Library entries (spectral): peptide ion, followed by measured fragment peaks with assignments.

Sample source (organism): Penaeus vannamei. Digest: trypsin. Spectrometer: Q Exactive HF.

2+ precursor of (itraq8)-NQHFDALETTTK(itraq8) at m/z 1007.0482
110.072 15 immonium H
138.055 12
139.087 35
141.093 31
143.099 30
145.100 47
147.110 20
149.116 29
157.097 39
158.081 15
159.104 12
163.111 19
171.076 9
175.119 17
201.182 100
203.184 25
205.191 18
219.193 60
219.300 11
221.195 23
223.201 13
253.079 37
259.095 16
286.140 14
305.209 41
314.146 19
323.217 18
362.229 12
374.230 16
409.170 28
419.254 37 b(1)
451.316 51 y(1)
461.298 11
465.239 31
470.235 31
496.267 14
509.257 12 b(6)++
514.226 13
543.262 12
547.312 30 b(2)
566.355 10
623.302 27
629.278 11
630.320 11 b(8)++
656.378 14 a(3)
681.401 11
682.349 14
684.369 25 b(3)
753.427 25
754.457 13 y(4)
820.458 16
824.497 22
831.443 15 b(4)
852.487 36
870.501 10
892.437 11
946.469 38 b(5)
989.546 17
998.533 17 p-NH3++
1017.503 15 b(6)
1067.620 10 y(7)
1130.599 13 b(7)
1708.879 26
1795.916 10
Chance of being right: 0.99

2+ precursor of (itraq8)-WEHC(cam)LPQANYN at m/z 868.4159
110.072 37 immonium H
133.062 15 y(1)
136.077 60 immonium Y
139.087 18
141.094 47
143.100 16
145.100 25
147.111 43
149.117 15
159.105 23
163.111 15
175.120 21
186.089 17
198.125 17
201.184 48
203.185 40
205.192 19
219.194 40
221.195 33
223.202 16
226.120 86
239.104 36
250.120 32
253.081 41
278.115 20 y(2)-H2O
296.125 31 y(2)
297.156 45 PQA internal
305.210 38
323.220 29
376.245 27
379.199 18
394.175 21
411.201 54 PQAN internal
412.195 14
413.711 29
445.218 28
451.318 38
453.209 15
459.215 87
470.253 30
491.289 32 b(1)
501.761 19
515.758 72 b(5)++
546.268 14
548.376 16
574.264 20 PQANY internal
614.318 22
620.332 54 b(2)
628.315 56 b(7)++
648.279 15
663.842 24 b(8)++
689.292 24 y(6)-NH3
706.318 26 y(6)
720.857 19 b(9)++
721.351 21
753.353 20
757.392 44 b(3)
825.523 23
826.411 34
889.430 26 a(4)
917.424 70 b(4)
939.499 22
1002.512 32 a(5)
1030.509 100 b(5)
Chance of being right: 0.99

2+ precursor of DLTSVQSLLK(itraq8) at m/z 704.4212
101.071 11 immonium Q
102.055 10
110.072 69
126.055 9
129.102 9
130.066 8
136.076 33
139.087 15
141.093 36
143.101 19
145.100 28
145.110 9
147.110 33
149.116 15
156.077 9
157.097 12
158.081 9
159.091 21
159.104 18
160.087 19
161.110 11
163.097 8
163.111 15
169.134 21
171.077 12
175.119 27
183.149 26
197.129 14
201.124 49 a(2)
201.182 60
203.184 51
205.190 19
211.144 17
219.193 62
221.194 45
223.201 14
228.134 8
229.118 56 b(2)
253.078 32
284.160 7
305.208 34
312.154 14 b(3)-H2O
323.218 41
326.169 24
330.165 13 b(3)
376.242 14
381.177 31
399.186 23 b(4)-H2O
404.279 10
418.292 32
423.225 11
451.315 100 y(1)
452.327 15
498.257 12 b(5)-H2O
546.348 11
548.362 9
564.401 43 y(2)
565.350 8
645.416 7
677.492 13 y(3)
764.519 27 y(4)
777.393 11
875.559 15 y(5)-NH3
892.579 15 y(5)
Chance of being right: 0.99

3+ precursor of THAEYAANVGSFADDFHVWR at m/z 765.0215
101.071 7
102.055 4 immonium E
110.071 38 immonium H
136.076 14 immonium Y
139.086 8
141.093 10
143.101 4
145.099 7
147.110 12
149.116 9
156.076 9
157.096 6
158.080 4
159.091 7 immonium W
160.087 5
163.111 6
175.119 22 y(1)
183.149 6
186.088 5
201.182 16
203.183 17
205.190 14
211.143 4
219.192 15
221.194 16
223.200 25
253.079 100
255.085 29
299.166 7 y(4)++
305.208 12
322.100 9
322.214 4
323.216 78
361.198 20 y(2)
364.243 9
393.137 4
404.275 10
418.292 9
436.250 4
451.315 16
460.266 15 y(3)
479.227 7 b(9)++
507.738 4 b(10)++
522.356 4
523.241 4 y(8)++
549.329 4
577.318 8
597.329 13 y(4)
663.379 7
705.383 4
715.344 8
744.393 24 y(5)
829.392 11
830.382 5
831.399 5
841.437 7
859.421 15 y(6)
957.443 5 b(9)
974.447 16 y(7)
1045.484 20 y(8)
1192.549 12 y(9)
1279.578 6 y(10)
1280.602 4
1336.608 10 y(11)
Chance of being right: 0.99